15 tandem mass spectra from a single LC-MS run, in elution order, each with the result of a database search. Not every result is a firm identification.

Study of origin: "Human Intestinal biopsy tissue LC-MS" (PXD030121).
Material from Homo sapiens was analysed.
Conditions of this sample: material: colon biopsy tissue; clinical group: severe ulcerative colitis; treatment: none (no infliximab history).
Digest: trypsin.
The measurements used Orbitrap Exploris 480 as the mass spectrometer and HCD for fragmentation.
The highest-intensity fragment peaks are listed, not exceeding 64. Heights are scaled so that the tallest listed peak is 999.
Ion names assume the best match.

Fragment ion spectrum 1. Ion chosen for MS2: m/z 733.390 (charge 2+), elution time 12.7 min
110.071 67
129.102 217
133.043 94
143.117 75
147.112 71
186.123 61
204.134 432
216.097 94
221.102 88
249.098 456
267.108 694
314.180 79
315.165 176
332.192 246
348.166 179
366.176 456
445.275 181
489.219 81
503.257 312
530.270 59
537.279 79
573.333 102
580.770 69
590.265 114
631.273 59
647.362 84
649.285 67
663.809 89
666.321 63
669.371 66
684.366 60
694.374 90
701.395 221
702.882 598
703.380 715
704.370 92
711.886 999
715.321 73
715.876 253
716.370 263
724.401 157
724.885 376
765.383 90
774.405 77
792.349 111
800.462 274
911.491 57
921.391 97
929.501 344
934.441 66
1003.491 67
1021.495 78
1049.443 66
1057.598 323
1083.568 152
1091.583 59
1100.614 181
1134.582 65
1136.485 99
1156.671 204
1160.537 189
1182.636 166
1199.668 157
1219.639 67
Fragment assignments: y1 +K 147.112, y2 +G 204.134, y3 +Q 332.192, y4 +L 445.275, y5 +Q 573.333, y6 +Q 701.395, y7 +V 800.462, y8 +E 929.501, y9 +K(+43.01) 1100.614, y10 +V 1199.668, b2 +EH 267.108, b3 +V 366.176, b4 +K(+43.01) 537.279, b5 +E 666.321, b6 +V 765.383, b8 +QQ 1021.495, b9 +L 1134.582, y1-H2O 129.102, y2-H2O 186.123, y3-H2O 314.180, y3-NH3 315.165, y6-NH3 684.366, y8-H2O 911.491, y9-NH3 1083.568, y10-NH3 1182.636, b2-H2O 249.098, b3-H2O 348.166, b5-NH3 649.285, b8-H2O 1003.491, prec-NH3^2+ 724.885, immonium H 110.071
Candidates, best first:
  EHVK(+43.01)EVQQLQGK (90%)
Matched intensity: 50%
Measured neutral mass: 1464.765 Da

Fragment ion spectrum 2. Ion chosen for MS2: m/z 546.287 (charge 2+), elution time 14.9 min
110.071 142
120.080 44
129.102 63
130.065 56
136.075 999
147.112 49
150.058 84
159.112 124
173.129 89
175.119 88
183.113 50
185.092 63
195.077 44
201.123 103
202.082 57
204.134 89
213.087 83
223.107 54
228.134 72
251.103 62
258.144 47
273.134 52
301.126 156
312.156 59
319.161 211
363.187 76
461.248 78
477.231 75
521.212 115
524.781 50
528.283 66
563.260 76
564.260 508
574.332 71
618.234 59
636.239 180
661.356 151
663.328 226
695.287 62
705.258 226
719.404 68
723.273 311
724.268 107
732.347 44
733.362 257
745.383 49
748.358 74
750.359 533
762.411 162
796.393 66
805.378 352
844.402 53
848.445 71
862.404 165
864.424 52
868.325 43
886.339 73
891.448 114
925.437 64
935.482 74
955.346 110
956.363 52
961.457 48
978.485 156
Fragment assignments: y1 +R 175.119, y3 +K(+43.01)D 461.248, y4 +I 574.332, y5 +S 661.356, y6 +T 762.411, y7 +E 891.448, y8 +S 978.485, b2 +LS 201.123, y6-NH3 745.383, y8-NH3 961.457, b2-H2O 183.113, b3-H2O 312.156, a2 173.129
Candidates, best first:
  LSETSIK(+43.01)DR (90%)
Matched intensity: 15%
Measured neutral mass: 1090.559 Da

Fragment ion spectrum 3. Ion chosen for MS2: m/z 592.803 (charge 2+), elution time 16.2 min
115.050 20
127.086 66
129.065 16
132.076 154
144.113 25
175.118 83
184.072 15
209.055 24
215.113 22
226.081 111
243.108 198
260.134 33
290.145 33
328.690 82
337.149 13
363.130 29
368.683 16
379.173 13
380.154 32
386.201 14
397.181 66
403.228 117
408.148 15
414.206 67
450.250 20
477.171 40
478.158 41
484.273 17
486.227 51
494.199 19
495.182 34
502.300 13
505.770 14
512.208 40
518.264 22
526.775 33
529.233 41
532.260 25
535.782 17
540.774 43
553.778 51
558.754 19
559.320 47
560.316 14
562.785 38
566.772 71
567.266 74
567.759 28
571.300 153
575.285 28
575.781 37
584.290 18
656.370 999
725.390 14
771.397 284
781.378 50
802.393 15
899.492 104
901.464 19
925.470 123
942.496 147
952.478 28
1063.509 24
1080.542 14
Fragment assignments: y1 +R 175.118, y2 +D 290.145, y3 +L 403.228, y4 +V 502.300, y5 +G 559.320, y6 +P 656.370, y6^2+ 328.690, y7 +D 771.397, y7^2+ 386.201, y8 +K(+43.01) 942.496, y9^2+ +Q 535.782, b2 +NQ 243.108, b3 +K(+43.01) 414.206, b4 +D 529.233, y8-NH3 925.470, y9-H2O^2+ 526.775, b2-NH3 226.081, b3-NH3 397.181, b4-NH3 512.208, a2 215.113, prec-NH3^2+ 584.290
Candidates, best first:
  NQK(+43.01)DPGVLDR (90%)
Matched intensity: 62%
Measured neutral mass: 1183.591 Da

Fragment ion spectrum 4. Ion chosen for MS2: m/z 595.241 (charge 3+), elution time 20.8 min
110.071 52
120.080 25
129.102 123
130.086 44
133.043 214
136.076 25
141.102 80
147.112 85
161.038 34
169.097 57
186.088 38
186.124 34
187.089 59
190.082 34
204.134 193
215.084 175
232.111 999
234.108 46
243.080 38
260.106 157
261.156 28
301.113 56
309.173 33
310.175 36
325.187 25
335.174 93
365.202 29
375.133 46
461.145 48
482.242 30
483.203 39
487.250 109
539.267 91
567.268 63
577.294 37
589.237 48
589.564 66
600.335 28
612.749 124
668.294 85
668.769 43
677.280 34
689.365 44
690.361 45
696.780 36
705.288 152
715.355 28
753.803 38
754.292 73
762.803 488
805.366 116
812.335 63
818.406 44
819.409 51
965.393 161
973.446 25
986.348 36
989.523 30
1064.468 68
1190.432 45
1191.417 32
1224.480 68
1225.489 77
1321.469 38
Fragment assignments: y1 +K 147.112, y2 +G 204.134, y3 +M 335.174, y4 +F 482.242, y5 +G 539.267, y7 +HE 805.366, y8 +C(+57.02) 965.393, y8^2+ 483.203, y9 +V 1064.468, y10 +C(+57.02) 1224.480, y10^2+ 612.749, y12^2+ +GQ 705.288, y13^2+ +N(+0.98) 762.803, y14^2+ +V 812.335, b2 +C(+57.02)V 260.106, b3 +N(+0.98) 375.133, y1-H2O 129.102, y1-NH3 130.086, y2-H2O 186.124, y12-NH3^2+ 696.780, y13-H2O^2+ 753.803, y13-NH3^2+ 754.292, a1 133.043, a2 232.111, prec-H2O^3+ 589.237, prec-NH3^3+ 589.564, int(GQ) 186.088, int(N(+0.98)GQ) 301.113, int(N(+0.98)GQC(+57.02)) 461.145, immonium H 110.071, immonium F 120.080, y10 13C 1225.489
Candidates, best first:
  C(+57.02)VN(+0.98)GQC(+57.02)VC(+57.02)HEGFMGK (99%)
Matched intensity: 72%
Measured neutral mass: 1782.701 Da

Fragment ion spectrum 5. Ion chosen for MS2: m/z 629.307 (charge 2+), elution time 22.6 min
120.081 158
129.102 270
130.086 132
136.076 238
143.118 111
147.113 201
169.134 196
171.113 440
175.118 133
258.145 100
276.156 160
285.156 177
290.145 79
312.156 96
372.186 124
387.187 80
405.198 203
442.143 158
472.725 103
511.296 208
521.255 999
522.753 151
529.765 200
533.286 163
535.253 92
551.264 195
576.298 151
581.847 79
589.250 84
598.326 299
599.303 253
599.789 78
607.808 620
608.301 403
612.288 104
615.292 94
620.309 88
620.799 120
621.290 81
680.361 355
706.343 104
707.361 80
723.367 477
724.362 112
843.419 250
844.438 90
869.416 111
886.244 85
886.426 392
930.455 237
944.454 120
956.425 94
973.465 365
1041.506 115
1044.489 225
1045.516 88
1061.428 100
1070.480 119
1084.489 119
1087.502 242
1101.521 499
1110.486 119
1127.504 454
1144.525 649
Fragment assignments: y1 +K 147.113, y2 +E 276.156, y3 +E 405.198, y4 +K(+43.01) 576.298, y5 +F 723.367, y6 +Y 886.426, y7 +S 973.465, y8 +N 1087.502, y9 +G 1144.525, b2 +IG 171.113, b3 +N 285.156, b4 +S 372.186, b5 +Y 535.253, y1-H2O 129.102, y1-NH3 130.086, y2-H2O 258.145, y3-H2O 387.187, y5-NH3 706.343, y7-NH3 956.425, y8-NH3 1070.480, y9-NH3 1127.504, a2 143.118, prec-H2O^2+ 620.309, prec-NH3^2+ 620.799, immonium F 120.081, immonium Y 136.076
Candidates, best first:
  IGNSYFK(+43.01)EEK (90%)
Matched intensity: 43%
Measured neutral mass: 1256.599 Da

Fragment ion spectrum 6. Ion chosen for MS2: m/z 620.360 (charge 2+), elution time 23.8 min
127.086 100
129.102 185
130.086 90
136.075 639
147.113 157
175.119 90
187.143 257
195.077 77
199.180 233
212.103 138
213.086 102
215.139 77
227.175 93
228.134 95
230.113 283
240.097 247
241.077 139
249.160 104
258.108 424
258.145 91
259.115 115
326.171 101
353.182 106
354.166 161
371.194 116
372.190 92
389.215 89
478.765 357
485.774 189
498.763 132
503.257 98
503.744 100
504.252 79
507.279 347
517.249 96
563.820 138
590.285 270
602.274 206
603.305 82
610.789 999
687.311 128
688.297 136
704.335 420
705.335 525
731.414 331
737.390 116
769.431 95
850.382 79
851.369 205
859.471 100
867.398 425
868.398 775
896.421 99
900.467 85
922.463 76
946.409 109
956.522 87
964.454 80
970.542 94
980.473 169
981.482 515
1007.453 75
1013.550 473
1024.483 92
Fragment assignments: y1 +R 175.119, y6 731.414, y7 +Q 859.471, y8 +P 956.522, y8^2+ 478.765, y9 +G 1013.550, y9^2+ 507.279, y10^2+ +L 563.820, b2 +IL 227.175, y9-NH3^2+ 498.763, a2 199.180
Candidates, best first:
  ILGPQGNTIK(+43.01)R (80%)
Measured neutral mass: 1238.705 Da

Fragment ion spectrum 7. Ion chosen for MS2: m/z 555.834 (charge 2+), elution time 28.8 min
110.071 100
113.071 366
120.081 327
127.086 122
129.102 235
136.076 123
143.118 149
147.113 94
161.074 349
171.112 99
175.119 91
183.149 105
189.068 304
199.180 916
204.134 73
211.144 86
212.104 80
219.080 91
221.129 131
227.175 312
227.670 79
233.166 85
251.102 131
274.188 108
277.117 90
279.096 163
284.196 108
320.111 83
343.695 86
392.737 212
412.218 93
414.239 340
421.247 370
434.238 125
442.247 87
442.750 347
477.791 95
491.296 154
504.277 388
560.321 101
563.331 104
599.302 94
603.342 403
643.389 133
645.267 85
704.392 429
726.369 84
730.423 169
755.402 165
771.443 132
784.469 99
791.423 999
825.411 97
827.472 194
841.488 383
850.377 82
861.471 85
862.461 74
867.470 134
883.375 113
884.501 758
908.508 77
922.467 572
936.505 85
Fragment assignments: y1 +K 147.113, y2 +G 204.134, y5 +NK(+43.01)A 560.321, y7 +GL 730.423, y8 +P 827.472, y8^2+ 414.239, y9 +G 884.501, y9^2+ 442.750, b2 +IL 227.175, b3 +G 284.196, y1-H2O 129.102, y9-NH3 867.470, y9-NH3^2+ 434.238, a2 199.180, int(GPG) 212.104
Candidates, best first:
  ILGPGLNK(+43.01)AGK (90%)
Matched intensity: 31%
Measured neutral mass: 1109.653 Da

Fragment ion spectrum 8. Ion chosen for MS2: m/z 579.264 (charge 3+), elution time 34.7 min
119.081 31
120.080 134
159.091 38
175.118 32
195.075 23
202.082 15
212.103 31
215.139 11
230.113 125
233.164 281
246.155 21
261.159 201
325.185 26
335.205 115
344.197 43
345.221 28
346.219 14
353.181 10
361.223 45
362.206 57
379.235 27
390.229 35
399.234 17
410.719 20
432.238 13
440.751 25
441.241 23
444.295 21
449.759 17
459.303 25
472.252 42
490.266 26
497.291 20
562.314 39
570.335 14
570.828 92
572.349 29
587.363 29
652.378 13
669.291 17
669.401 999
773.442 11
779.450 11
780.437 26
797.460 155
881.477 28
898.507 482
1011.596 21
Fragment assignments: y1 +R 175.118, y2 +K(+43.01) 346.219, y3 +I 459.303, y4 +Q 587.363, y5 +W 773.442, b2 +SN 202.082, y4-NH3 570.335, immonium W 159.091
Candidates, best first:
  SNEDQSMGNWQIK(+43.01)R (40%)
Measured neutral mass: 1734.770 Da

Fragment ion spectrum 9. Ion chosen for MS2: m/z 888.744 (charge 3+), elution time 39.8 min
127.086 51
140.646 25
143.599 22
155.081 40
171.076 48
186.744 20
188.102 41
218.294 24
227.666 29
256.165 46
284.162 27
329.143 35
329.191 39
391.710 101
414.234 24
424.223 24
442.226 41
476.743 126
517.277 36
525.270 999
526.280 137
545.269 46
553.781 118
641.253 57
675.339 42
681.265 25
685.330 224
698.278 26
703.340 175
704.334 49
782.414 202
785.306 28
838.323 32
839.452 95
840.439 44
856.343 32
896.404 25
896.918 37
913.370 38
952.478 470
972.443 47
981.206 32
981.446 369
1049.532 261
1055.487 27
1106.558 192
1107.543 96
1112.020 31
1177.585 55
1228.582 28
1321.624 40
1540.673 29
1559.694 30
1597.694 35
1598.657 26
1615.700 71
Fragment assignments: y3 +GPR 329.191, y8 782.414, y8^2+ 391.710, y10 +P(+15.99)G 952.478, y10^2+ 476.743, y11 +P 1049.532, y11^2+ 525.270, y12 +G 1106.558, y12^2+ 553.781, y13 +A 1177.585, y15 +GS 1321.624, y20^2+ 896.404, y22^2+ +P(+15.99)G 981.446, y25^2+ +GGF 1112.020, b4 329.143, b5 +I 442.226, b8 +GGF 703.340, b19 1615.700, y12-NH3^2+ 545.269, y22-H2O^2+ 972.443, b5-H2O 424.223, b8-H2O 685.330, b18-H2O 1540.673, b19-H2O 1597.694, b19-NH3 1598.657, a5 414.234, a8 675.339, int(GP-CO) 127.086, int(GP) 155.081, int(P(+15.99)G) 171.076, int(P(+15.99)GI) 284.162
Candidates, best first:
  GTP(+15.99)GIGGFP(+15.99)GPSGNDGSAGPP(+15.99)GPP(+15.99)GSVGPR (35%)
Measured neutral mass: 2663.210 Da

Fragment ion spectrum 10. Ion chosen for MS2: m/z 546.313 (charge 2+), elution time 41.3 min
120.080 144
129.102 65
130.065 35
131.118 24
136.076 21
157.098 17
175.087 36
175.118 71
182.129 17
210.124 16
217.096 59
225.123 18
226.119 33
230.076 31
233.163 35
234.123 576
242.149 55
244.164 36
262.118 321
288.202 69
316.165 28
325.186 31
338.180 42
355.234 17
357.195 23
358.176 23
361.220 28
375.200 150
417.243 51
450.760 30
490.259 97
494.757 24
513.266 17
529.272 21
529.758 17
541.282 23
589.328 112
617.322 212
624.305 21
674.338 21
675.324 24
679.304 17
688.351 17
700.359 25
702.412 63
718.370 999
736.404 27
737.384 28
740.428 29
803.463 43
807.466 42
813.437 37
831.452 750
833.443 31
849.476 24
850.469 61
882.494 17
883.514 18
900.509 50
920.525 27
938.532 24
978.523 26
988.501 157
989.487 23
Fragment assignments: y1 +R 175.118, y2 +Y 338.180, y4 +K(+43.01)D 624.305, y5 +I 737.384, y6 +L 850.469, y7 +Q 978.523, b2 +LQ 242.149, b3 +L 355.234, y6-NH3 833.443, b2-NH3 225.123, immonium Y 136.076
Candidates, best first:
  LQLIK(+43.01)DYR (35%)
Measured neutral mass: 1090.611 Da

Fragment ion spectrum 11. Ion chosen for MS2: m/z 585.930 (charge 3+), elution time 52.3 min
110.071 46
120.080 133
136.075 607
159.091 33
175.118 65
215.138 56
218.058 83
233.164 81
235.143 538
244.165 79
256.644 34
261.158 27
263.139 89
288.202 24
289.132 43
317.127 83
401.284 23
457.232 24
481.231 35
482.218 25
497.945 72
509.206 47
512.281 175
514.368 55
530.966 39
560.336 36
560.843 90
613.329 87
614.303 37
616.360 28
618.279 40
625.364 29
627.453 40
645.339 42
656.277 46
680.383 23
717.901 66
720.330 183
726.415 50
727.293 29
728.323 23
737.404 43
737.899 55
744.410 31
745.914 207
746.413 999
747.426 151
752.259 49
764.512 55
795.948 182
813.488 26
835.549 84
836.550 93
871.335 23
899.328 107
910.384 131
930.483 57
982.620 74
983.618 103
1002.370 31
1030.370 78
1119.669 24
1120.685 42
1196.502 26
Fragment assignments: y2 +PK 244.165, y5 +PGN 512.281, y5^2+ 256.644, y6 +T 613.329, y7 +L 726.415, y14^2+ 720.330, b2 +C(+57.02)G 218.058, b3 +V 317.127, b8 752.259, b9 +F 899.328, b10 +M 1030.370, a3 289.132, a9 871.335, a10 1002.370, immonium F 120.080
Candidates, best first:
  C(+57.02)GVPDSGGFMLTPGNPK, carrying a sodium ion in place of a proton (+21.982 Da) at an undetermined site (90%)
Measured neutral mass: 1754.768 Da

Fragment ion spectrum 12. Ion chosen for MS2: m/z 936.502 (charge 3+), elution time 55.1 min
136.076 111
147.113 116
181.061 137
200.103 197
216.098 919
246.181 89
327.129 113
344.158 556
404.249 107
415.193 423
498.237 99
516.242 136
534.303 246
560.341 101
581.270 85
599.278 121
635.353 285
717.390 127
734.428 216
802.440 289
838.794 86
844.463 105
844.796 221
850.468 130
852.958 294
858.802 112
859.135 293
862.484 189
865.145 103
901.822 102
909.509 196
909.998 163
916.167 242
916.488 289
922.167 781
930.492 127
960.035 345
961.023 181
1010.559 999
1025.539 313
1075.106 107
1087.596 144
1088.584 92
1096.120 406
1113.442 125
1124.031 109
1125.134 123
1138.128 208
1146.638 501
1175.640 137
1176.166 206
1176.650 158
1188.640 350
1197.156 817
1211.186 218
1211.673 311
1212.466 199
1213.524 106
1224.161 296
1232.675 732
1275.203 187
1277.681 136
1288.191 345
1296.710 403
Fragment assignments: y1 +K 147.113, y2 +V 246.181, y4 +SA 404.249, y6 +GV 560.341, y13 1277.681, y14^2+ +R 717.390, y16^2+ +GL 802.440, y17^2+ +T 852.958, y18^2+ +L 909.509, y19^2+ +T 960.035, y20^2+ +T 1010.559, y21^2+ +K(+43.01) 1096.120, y22^2+ +T 1146.638, y23^2+ +T 1197.156, y24^2+ +A 1232.675, y25^2+ +Q 1296.710, b2 +SQ 216.098, b3 +Q 344.158, b4 +A 415.193, b5 +T 516.242, y17-NH3^2+ 844.463, y21-NH3^2+ 1087.596, y22-NH3^2+ 1138.128, y23-NH3^2+ 1188.640, y24-NH3^2+ 1224.161, y25-NH3^2+ 1288.191, b3-NH3 327.129, b5-H2O 498.237, b6-H2O 599.278, prec-H2O^3+ 930.492, int(QA) 200.103, immonium Y 136.076
Candidates, best first:
  SQQATTK(+43.01)TTLTGLRPGTEYGIGVSAVK (90%)
Matched intensity: 61%
Measured neutral mass: 2806.484 Da

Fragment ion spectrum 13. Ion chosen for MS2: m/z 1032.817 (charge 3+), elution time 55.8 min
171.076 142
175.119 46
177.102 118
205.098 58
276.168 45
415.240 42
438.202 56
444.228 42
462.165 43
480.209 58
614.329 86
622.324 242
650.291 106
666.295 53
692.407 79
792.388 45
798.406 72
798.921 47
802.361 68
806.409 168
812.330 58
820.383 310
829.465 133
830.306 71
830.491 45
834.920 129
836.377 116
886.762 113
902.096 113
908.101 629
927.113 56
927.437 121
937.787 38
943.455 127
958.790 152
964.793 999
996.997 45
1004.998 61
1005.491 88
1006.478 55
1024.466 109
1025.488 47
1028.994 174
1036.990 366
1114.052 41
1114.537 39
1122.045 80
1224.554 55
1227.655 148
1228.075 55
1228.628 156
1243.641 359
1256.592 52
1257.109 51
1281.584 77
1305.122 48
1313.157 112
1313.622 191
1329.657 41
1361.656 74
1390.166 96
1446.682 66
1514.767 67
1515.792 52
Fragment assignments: y1 +R 175.119, y2 +T 276.168, y6 692.407, y7 +H 829.465, y7^2+ 415.240, y11 1243.641, y11^2+ 622.324, y14 +P(+15.99)GT 1514.767, y15^2+ +P 806.409, y16^2+ +G 834.920, y20^2+ 1036.990, y22^2+ +GL 1122.045, y24^2+ +PD 1228.075, y25^2+ +G 1256.592, y27^2+ +PP(+15.99) 1361.656, y28^2+ +G 1390.166, y29^2+ +P(+15.99) 1446.682, y29^3+ 964.793, b2 +GF 205.098, b11 1024.466, b14 +P(+15.99)GS 1281.584, y18-NH3^2+ 943.455, b11-H2O 1006.478, a2 177.102, int(P(+15.99)GPP(+15.99)G) 438.202, int(P(+15.99)GSM(+15.99)G) 462.165, int(PP(+15.99)GPD) 480.209
Candidates, best first:
  GFP(+15.99)GPP(+15.99)GPDGLP(+15.99)GSM(+15.99)GPP(+15.99)GTP(+15.99)SVDHGFLVTR (50%)
  GFP(+15.99)GP(+15.99)PGPDGLP(+15.99)GSM(+15.99)GPP(+15.99)GTP(+15.99)SVDHGFLVTR (20%)
The doubt is over which residue is modified.
Measured neutral mass: 3095.429 Da

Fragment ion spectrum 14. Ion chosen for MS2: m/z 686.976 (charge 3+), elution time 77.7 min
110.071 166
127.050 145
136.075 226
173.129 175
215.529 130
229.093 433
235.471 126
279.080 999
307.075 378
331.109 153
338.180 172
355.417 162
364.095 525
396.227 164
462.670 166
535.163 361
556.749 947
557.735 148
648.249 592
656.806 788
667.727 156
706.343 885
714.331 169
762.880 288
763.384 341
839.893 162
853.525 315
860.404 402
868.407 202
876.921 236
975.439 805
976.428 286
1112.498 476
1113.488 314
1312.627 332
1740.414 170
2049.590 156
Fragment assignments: y2 +YR 338.180, y6 860.404, y7 +D 975.439, y8 +H 1112.498, y8^2+ 556.749, y10 +SI 1312.627, y10^2+ 656.806, y11^2+ +V 706.343, y12^2+ +L 762.880, y15^2+ +GGN 876.921, b2 +C(+39.99)Y 307.075, b3 +G 364.095, b5 +GN 535.163, b6 +L 648.249, y14-NH3^2+ 839.893, y15-NH3^2+ 868.407, a2 279.080, int(GGN) 229.093, immonium H 110.071, immonium Y 136.075, y12^2+ 13C 763.384
Candidates, best first:
  C(+39.99)YGGNLVSIHDFNFNYR (75%)
Measured neutral mass: 2057.906 Da

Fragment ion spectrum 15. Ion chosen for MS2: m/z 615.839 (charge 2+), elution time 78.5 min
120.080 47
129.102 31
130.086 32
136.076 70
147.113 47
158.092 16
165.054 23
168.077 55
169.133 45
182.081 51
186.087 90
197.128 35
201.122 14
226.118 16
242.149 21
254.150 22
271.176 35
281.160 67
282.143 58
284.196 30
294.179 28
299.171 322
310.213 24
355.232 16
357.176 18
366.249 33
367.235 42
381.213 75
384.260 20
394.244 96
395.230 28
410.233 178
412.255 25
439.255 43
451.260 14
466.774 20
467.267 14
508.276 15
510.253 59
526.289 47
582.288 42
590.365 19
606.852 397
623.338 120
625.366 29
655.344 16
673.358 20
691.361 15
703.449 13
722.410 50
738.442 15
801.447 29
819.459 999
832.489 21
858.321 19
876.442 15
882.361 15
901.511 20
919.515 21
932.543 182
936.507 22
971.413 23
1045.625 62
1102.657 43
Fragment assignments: y1 +Y 182.081, y7 876.442, b3 +LGL 284.196, b4 +A 355.232, b9 936.507, immonium Y 136.076
Candidates, best first:
  LGLAPQIQDLY (60%)
Measured neutral mass: 1229.663 Da